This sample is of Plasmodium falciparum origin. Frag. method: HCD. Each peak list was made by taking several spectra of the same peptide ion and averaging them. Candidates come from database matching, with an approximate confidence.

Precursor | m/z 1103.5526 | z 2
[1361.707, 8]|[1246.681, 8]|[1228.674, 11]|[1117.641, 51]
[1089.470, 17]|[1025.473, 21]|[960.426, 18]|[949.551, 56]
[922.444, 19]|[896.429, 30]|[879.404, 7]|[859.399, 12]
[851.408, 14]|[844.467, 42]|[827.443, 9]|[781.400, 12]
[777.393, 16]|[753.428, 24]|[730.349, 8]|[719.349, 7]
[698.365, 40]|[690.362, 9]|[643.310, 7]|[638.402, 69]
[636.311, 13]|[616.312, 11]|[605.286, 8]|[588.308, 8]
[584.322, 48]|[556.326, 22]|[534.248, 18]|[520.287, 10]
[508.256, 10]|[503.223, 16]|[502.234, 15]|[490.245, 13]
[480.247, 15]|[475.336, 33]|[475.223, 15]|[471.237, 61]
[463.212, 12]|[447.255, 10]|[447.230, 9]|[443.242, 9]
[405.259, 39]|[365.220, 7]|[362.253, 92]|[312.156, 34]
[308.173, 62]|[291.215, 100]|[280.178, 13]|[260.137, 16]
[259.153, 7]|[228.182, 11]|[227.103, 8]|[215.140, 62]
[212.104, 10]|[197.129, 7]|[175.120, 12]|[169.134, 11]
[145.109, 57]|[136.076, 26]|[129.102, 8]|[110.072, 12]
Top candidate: [+144.1021]-YYLNM[+15.9949]DEPAPVDYIAK[+144.1021] (0.99)
Modified residues: an iTRAQ 4-plex tag on the N-terminus, oxidation on M5 and an iTRAQ 4-plex tag on K16
Molecular formula: C96[13C]6H152N20[15N]2O30S
Residues whose order the peaks leave open: P8-A9, P10-V11
Annotated peaks:
136.08,immonium Y
145.11,intact tag
169.13,PV-CO internal
197.13,PV internal
227.10,EP internal
280.18,a1
291.22,y1
308.17,b1
312.16,PVD internal
362.25,y2
365.22,PAPV internal
443.24,a2
471.24,b2
475.22,PVDY internal
475.34,y3
480.25,PAPVD internal
556.33,a3
584.32,b3
588.31,PVDYI internal
638.40,y4
643.31,PAPVDY internal
698.37,b4
753.43,y5
781.40,b5-CH4SO
896.43,b6-CH4SO
949.55,y7
960.43,b6
1025.47,b7-CH4SO
1089.47,b7
1117.64,y9
1228.67,y10-H2O
1246.68,y10
1361.71,y11